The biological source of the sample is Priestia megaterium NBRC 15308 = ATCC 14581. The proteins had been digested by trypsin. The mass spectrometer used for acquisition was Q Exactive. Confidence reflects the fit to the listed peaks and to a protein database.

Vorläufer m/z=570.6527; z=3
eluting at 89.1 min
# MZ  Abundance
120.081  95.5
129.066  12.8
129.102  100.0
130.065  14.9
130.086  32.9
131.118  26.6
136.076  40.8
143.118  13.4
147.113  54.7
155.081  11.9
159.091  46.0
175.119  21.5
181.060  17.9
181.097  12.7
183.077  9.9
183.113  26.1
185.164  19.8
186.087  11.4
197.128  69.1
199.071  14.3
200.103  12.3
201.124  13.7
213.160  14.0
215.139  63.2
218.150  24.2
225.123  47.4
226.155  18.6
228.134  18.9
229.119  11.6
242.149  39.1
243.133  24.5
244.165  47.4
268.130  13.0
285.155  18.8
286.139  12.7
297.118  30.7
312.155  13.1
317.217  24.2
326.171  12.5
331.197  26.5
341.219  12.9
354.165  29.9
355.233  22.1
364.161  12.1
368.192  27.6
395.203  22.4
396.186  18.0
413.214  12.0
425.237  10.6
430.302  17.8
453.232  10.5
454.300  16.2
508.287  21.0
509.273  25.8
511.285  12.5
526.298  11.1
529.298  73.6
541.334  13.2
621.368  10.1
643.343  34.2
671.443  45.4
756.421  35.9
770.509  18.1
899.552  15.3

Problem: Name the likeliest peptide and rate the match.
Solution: {"QANVLLESVLNPTSPK": "99%"}

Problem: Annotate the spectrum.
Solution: 129.102 y1-H2O | 130.086 y1-NH3 | 147.113 y1 | 183.077 b2-NH3 | 200.103 b2 | 226.155 y2-H2O | 244.165 y2 | 268.130 internal PTS-H2O | 285.155 internal ANV | 286.139 internal PTS | 297.118 b3-NH3 | 331.197 y3 | 395.203 b4-H2O | 396.186 b4-NH3 | 413.214 b4 | 508.287 b5-H2O | 509.273 b5-NH3 | 511.285 y5-H2O | 526.298 b5 | 529.298 y5 | 621.368 b6-H2O | 643.343 y6 | 756.421 y7
Likely co-fragmented peptide: ELEVLQLVAK (2+), giving 218.150 y2 | 243.133 b2 | 317.217 y3 | 430.302 y4 | 671.443 y6 | 770.509 y7 | 899.552 y8